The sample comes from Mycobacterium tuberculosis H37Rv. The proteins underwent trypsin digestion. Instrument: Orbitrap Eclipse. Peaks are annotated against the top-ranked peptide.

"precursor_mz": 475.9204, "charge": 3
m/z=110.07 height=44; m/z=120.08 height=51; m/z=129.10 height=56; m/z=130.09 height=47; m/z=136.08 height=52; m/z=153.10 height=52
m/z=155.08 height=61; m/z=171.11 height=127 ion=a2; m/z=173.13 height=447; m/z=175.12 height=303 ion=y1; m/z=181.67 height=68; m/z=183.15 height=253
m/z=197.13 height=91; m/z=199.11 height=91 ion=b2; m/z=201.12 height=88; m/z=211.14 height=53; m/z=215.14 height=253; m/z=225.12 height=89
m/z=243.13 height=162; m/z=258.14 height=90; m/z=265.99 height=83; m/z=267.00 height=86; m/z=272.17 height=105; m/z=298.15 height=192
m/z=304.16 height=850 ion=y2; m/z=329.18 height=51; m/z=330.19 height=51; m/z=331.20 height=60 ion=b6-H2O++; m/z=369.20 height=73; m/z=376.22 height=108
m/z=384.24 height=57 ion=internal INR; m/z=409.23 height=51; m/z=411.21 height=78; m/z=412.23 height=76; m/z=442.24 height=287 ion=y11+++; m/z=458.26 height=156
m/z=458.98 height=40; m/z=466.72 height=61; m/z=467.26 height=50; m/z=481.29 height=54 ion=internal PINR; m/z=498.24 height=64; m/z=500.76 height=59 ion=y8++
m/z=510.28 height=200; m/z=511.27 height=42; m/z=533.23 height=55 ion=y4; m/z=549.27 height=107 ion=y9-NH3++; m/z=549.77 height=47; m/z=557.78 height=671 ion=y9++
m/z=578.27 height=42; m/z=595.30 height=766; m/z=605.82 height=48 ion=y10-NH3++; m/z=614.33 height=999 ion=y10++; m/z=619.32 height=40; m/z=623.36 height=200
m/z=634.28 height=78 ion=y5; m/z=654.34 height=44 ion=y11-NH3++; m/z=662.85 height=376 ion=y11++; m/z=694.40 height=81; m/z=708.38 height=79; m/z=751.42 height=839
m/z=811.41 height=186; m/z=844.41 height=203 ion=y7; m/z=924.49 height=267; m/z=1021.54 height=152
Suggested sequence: TPINRPLTNDER (firm)
Theoretical neutral mass: 1424.7372 Da | Share of listed intensity explained: 42% | Bond coverage: 9 of 11 | From protein: Probable PhiRv1 phage protein (Rv1579c, O06611) | Position in protein: 2-13 | Species: Mycobacterium tuberculosis | Order not shown by the fragments: P6-L7, N9-D10
Probably mixed in: SLGAITHPR (2+), giving b2 201.12, b3 258.14, y2 272.17, b4 329.18, y4 510.28, y5 623.36, y6 694.40, y7 751.42